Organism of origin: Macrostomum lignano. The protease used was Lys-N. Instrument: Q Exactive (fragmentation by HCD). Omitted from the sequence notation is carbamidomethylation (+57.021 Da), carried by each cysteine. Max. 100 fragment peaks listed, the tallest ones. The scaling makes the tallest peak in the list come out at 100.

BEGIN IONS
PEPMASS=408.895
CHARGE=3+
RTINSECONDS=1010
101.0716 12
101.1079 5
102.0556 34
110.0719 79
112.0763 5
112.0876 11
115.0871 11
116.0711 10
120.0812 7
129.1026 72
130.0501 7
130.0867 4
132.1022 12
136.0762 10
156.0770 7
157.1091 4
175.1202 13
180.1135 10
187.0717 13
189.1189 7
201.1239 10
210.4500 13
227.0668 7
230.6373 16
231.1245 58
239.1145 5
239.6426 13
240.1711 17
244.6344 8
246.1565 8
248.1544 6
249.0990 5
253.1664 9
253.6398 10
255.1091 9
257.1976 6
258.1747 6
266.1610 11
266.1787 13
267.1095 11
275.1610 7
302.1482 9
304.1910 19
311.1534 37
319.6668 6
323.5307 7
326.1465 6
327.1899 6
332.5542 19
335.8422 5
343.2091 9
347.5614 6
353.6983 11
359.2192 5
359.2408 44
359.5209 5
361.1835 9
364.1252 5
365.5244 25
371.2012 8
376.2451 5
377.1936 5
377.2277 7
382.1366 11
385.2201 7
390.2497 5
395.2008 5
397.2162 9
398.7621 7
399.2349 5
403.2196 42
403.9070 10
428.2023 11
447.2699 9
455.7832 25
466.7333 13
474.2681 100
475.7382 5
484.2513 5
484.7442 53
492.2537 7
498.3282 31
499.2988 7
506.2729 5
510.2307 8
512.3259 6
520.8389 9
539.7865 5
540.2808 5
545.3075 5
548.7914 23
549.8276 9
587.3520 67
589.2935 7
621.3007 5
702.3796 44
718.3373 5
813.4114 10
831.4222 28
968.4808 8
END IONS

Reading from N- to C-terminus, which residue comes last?
L/I = leucine or isoleucine.

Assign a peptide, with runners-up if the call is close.
#1 KKHEDLDRAI (very high, 99%)

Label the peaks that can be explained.
101.11 a1, 102.06 imm E, 110.07 imm H, 112.09 imm R-NH3, 129.10 b2 2+, 132.10 y1, 189.12 b3-NH3 2+, 239.11 internal HE-CO, 240.17 b2-NH3, 249.10 internal HE-H2O, 253.64 b4-NH3 2+, 257.20 b2, 266.16 internal KH, 267.11 internal HE, 311.15 b5-NH3 2+, 319.67 b5 2+, 359.24 y3, 364.13 internal HED-H2O, 376.25 b3-H2O, 377.23 b3-NH3, 382.14 internal HED, 385.22 internal LDR, 403.22 prec-NH3 3+, 474.27 y4, 475.74 y8-H2O 2+, 484.74 y8 2+, 506.27 b4-NH3, 510.23 internal KHED, 539.79 y9-H2O 2+, 540.28 y9-NH3 2+, 548.79 y9 2+, 587.35 y5, 621.30 b5-NH3, 702.38 y6, 813.41 y7-H2O, 831.42 y7, 968.48 y8

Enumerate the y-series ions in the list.
y1, y3, y4, y5, y6, y7, y8 and y9.

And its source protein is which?
SH3 domain-containing protein (BOX15_Mlig018154g1, A0A267GU25), residues 1431 to 1440; number of other genes with the same peptide: 3.